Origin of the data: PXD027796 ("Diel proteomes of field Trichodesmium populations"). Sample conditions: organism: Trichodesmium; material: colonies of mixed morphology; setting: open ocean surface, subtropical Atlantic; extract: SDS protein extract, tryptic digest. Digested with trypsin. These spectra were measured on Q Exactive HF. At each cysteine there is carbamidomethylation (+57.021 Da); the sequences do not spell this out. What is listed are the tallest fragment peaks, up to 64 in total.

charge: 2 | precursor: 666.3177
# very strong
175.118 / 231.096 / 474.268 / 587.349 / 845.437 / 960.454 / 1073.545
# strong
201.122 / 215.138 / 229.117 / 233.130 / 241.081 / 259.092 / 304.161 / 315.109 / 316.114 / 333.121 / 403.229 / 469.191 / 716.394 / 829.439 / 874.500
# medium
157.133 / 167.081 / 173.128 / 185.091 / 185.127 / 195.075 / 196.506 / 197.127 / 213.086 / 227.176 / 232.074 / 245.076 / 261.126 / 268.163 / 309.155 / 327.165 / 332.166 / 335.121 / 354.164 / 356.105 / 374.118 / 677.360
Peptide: EELDEELAVER, 99%
PTMs: none; Chemical formula: C55H90N14O24; Bond coverage: 9 of 10; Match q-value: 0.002; Neutral mass: 1330.621 Da; Cleavage: one end was not made by the enzyme
Peak identities: 175.118 [y1] | 304.161 [y2] | 403.229 [y3] | 474.268 [y4] | 587.349 [y5] | 716.394 [y6] | 845.437 [y7] | 960.454 [y8] | 1073.545 [y9] | 259.092 [b2] | 241.081 [b2-H2O] | 354.164 [b3-H2O] | 469.191 [b4-H2O] | 231.096 [a2] | 157.133 [LA-CO internal] | 185.127 [LA internal] | 201.122 [LD-CO internal] | 229.117 [LD internal] | 245.076 [DE internal] | 356.105 [DEE-H2O internal] | 374.118 [DEE internal]